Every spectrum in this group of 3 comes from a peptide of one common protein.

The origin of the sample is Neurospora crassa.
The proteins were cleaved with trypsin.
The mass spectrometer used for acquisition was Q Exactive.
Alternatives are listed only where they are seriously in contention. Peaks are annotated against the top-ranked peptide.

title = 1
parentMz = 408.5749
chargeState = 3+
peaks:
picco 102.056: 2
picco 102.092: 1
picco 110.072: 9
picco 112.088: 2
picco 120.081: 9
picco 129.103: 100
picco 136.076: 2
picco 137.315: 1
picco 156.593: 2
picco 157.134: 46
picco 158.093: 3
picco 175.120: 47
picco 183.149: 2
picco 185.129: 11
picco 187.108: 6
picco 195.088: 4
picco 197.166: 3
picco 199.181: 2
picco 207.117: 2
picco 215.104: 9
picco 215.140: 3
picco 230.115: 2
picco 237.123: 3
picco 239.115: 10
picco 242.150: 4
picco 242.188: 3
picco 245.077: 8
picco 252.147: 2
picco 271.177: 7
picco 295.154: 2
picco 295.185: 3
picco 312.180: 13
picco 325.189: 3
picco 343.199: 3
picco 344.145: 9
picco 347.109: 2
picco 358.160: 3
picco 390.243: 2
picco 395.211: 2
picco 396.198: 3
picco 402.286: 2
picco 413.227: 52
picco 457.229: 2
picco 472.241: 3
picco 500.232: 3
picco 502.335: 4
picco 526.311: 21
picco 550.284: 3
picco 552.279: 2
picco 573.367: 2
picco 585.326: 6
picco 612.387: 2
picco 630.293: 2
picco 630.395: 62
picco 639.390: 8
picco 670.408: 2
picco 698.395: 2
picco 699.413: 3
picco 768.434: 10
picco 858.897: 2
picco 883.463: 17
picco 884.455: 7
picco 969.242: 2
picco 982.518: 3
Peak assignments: 175.120 is y1 | 312.180 is y2 | 156.593 is y2^2+ | 413.227 is y3 | 207.117 is y3^2+ | 526.311 is y4 | 639.390 is y5 | 768.434 is y6 | 883.463 is y7 | 982.518 is y8 | 242.188 is b2 | 585.326 is b5 | 158.093 is y1-NH3 | 295.154 is y2-NH3 | 395.211 is y3-H2O | 396.198 is y3-NH3 | 343.199 is int. KVD | 344.145 is int. VDE | 358.160 is int. DEL | 457.229 is int. VDEL | 472.241 is int. KVDE | 102.056 is immonium E | 110.072 is immonium H | 112.088 is immonium R-NH3
Top candidate: IKVDELITHR (0.98)

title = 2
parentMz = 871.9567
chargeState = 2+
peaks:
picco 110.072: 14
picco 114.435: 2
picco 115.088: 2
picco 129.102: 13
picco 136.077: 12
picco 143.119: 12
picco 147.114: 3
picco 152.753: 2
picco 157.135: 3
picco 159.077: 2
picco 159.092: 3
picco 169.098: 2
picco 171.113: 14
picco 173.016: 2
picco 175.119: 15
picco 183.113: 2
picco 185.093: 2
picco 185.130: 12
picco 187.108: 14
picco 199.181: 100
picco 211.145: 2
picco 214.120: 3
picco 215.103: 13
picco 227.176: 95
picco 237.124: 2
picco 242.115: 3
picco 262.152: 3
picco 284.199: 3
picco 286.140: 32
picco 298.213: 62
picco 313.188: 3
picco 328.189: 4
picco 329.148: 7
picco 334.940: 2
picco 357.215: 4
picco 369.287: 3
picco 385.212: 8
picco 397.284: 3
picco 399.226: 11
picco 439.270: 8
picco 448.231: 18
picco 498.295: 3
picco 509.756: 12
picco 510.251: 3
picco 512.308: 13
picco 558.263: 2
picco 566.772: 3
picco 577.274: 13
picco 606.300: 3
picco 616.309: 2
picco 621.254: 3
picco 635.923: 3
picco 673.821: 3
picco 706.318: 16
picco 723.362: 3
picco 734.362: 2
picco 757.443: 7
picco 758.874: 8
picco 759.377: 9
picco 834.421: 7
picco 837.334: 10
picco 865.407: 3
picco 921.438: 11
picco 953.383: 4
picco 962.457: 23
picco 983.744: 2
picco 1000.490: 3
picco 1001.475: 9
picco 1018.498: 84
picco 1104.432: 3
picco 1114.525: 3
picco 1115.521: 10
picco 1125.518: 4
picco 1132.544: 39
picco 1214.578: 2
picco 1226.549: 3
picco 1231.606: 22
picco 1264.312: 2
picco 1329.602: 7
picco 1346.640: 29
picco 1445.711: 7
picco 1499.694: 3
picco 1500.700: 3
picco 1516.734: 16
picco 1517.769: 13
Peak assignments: 175.119 is y1 | 262.152 is y2 | 448.231 is y3 | 577.274 is y4 | 706.318 is y5 | 834.421 is y6 | 921.438 is y7 | 1018.498 is y8 | 509.756 is y8^2+ | 1132.544 is y9 | 566.772 is y9^2+ | 1231.606 is y10 | 616.309 is y10^2+ | 1346.640 is y11 | 673.821 is y11^2+ | 1445.711 is y12 | 723.362 is y12^2+ | 1516.734 is y13 | 758.874 is y13^2+ | 227.176 is b2 | 298.213 is b3 | 397.284 is b4 | 512.308 is b5 | 1000.490 is y8-H2O | 1001.475 is y8-NH3 | 1114.525 is y9-H2O | 1115.521 is y9-NH3 | 558.263 is y9-NH3^2+ | 1214.578 is y10-NH3 | 1329.602 is y11-NH3 | 199.181 is a2 | 369.287 is a4 | 143.119 is int. AV-CO | 157.135 is int. IA-CO | 171.113 is int. AV | 185.093 is int. PS | 185.130 is int. IA | 187.108 is int. VD-CO | 214.120 is int. VN | 215.103 is int. VD | 284.199 is int. IAV | 286.140 is int. AVD | 313.188 is int. PSK | 329.148 is int. DVN | 385.212 is int. AVDV | 399.226 is int. IAVD | 159.092 is immonium W | 759.377 is y13^2+ M+1
Top candidate: IIAVDVNPSKEEWSR (0.99)

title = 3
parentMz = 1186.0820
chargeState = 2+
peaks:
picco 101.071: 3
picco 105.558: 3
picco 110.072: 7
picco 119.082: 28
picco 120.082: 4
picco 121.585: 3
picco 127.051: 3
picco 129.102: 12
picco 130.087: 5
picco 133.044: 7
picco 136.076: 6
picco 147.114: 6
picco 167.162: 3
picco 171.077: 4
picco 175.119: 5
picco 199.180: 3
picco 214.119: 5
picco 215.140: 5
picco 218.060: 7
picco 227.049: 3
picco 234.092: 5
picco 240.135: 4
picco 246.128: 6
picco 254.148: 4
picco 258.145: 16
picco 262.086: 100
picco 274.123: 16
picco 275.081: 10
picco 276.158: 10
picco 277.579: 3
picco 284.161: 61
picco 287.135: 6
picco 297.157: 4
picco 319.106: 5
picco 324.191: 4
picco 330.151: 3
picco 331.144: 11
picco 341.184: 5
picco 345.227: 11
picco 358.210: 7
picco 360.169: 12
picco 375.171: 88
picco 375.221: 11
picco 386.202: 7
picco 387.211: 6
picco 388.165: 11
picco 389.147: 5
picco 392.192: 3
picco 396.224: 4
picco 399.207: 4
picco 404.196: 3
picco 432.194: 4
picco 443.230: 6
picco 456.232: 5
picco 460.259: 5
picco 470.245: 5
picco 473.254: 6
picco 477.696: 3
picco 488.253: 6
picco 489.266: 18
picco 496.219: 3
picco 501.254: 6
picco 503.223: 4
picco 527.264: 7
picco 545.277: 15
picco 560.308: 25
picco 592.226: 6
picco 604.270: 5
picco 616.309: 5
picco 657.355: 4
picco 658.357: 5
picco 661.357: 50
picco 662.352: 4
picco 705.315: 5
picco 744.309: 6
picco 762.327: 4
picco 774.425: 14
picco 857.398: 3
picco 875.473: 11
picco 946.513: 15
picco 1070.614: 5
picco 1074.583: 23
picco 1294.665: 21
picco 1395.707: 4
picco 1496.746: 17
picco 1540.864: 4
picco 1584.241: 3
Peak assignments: 147.114 is y1 | 276.158 is y2 | 375.221 is y3 | 489.266 is y4 | 560.308 is y5 | 661.357 is y6 | 774.425 is y7 | 875.473 is y8 | 946.513 is y9 | 1074.583 is y11 | 1294.665 is y13 | 1395.707 is y14 | 1496.746 is y15 | 262.086 is b2 | 375.171 is b3 | 488.253 is b4 | 545.277 is b5 | 705.315 is b6 | 762.327 is b7 | 129.102 is y1-H2O | 130.087 is y1-NH3 | 258.145 is y2-H2O | 470.245 is b4-H2O | 527.264 is b5-H2O | 744.309 is b7-H2O | 857.398 is b8-H2O | 234.092 is a2 | 460.259 is a4 | 214.119 is int. NV | 215.140 is int. IT | 218.060 is int. GC[+57.0215] | 246.128 is int. C[+57.0215]L-CO | 274.123 is int. C[+57.0215]L | 275.081 is int. GC[+57.0215]G | 287.135 is int. TAN | 331.144 is int. LGC[+57.0215] | 386.202 is int. TANV | 388.165 is int. LGC[+57.0215]G | 432.194 is int. C[+57.0215]GIT | 133.044 is immonium C(cam) | 136.076 is immonium Y
Top candidate: TC[+57.0215]LLGC[+57.0215]GITTGYGAATITANVEK (0.99)

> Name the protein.
S-(hydroxymethyl)glutathione dehydrogenase (NCU06652, Q1K6M8).

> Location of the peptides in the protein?
TCLLGCGITTGYGAATITANVEK (172-194), IIAVDVNPSKEEWSR (222-236), IKVDELITHR (345-354).

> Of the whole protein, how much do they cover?
Residues covered: 48; residues in the protein: 380; coverage: 13%.